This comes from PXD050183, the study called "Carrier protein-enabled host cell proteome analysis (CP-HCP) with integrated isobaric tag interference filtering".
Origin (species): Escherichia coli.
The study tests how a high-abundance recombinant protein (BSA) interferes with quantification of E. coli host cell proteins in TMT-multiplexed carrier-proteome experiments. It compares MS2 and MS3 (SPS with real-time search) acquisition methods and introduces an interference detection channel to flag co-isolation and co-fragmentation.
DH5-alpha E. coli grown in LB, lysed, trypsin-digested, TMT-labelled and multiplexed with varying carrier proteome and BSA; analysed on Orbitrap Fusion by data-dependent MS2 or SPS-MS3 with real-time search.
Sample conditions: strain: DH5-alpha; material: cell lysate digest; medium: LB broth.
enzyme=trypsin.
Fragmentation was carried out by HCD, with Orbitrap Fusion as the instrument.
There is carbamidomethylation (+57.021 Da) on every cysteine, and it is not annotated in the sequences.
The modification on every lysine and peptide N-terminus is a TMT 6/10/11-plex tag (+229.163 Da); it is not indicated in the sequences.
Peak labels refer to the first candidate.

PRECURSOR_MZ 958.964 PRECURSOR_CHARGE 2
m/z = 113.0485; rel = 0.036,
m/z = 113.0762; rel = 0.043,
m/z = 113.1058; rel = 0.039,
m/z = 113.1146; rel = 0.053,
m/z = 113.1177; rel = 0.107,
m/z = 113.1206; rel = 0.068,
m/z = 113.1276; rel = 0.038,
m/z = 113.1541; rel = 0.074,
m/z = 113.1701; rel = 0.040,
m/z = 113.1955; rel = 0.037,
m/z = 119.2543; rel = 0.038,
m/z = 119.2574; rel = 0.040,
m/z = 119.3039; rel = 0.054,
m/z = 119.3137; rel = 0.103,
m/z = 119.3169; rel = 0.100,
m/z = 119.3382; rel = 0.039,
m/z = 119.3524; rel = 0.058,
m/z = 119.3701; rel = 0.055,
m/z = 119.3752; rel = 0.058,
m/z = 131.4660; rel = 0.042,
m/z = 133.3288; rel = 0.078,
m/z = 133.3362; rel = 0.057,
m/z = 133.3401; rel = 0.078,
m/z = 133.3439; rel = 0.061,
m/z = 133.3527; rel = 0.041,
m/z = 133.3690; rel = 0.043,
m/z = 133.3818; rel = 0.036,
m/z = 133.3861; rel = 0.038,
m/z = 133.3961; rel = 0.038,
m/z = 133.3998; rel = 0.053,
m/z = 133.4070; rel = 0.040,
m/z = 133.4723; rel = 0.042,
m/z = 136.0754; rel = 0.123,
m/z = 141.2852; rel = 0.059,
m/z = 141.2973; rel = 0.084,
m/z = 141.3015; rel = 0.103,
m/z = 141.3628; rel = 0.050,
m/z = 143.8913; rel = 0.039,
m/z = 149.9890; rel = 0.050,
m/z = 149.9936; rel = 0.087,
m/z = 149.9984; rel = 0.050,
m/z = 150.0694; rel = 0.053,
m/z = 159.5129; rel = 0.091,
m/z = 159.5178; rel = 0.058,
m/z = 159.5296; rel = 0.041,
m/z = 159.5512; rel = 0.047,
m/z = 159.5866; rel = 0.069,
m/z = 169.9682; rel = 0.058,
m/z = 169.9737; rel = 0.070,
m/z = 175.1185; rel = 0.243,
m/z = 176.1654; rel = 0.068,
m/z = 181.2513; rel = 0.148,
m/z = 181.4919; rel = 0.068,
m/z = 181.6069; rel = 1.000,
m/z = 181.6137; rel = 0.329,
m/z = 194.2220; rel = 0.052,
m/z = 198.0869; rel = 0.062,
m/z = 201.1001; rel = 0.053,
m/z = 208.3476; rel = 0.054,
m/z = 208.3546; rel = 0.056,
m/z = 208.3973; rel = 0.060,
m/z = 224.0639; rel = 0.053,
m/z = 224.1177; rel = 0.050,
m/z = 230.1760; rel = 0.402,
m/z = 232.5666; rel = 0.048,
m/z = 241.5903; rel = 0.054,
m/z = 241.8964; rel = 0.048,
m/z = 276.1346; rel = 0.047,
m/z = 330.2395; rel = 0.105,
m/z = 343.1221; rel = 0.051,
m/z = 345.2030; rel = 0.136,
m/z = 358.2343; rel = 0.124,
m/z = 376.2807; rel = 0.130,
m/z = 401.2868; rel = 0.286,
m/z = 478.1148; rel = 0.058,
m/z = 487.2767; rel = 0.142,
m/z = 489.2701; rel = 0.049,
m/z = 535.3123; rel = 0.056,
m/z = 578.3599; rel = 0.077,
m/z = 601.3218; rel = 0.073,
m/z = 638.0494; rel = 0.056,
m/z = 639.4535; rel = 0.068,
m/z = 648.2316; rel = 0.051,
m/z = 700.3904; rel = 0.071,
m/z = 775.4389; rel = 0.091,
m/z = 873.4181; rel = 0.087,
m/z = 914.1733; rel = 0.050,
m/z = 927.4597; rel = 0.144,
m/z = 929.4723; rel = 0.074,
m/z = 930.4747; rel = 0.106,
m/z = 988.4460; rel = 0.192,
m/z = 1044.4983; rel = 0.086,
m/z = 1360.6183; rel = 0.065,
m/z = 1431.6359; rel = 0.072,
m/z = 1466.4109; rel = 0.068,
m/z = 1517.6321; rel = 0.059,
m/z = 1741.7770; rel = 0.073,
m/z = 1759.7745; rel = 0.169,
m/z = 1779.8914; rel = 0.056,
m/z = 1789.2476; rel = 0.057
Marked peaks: 175.12 y1 +R | 401.29 y3 +LL | 929.47 y7 | 1044.50 y8 +D | 358.23 b1 +Q | 487.28 b2 +E | 873.42 b6 | 988.45 b7 +D | 330.24 a1 | 136.08 imm Y
First choice: QEAEADDYSYDLLR
Probability: 90%
Share of listed intensity explained: 17%; Protein: Metalloprotease LoiP (loiP, P25894); Protein positions: 188-201; Taxon: Escherichia coli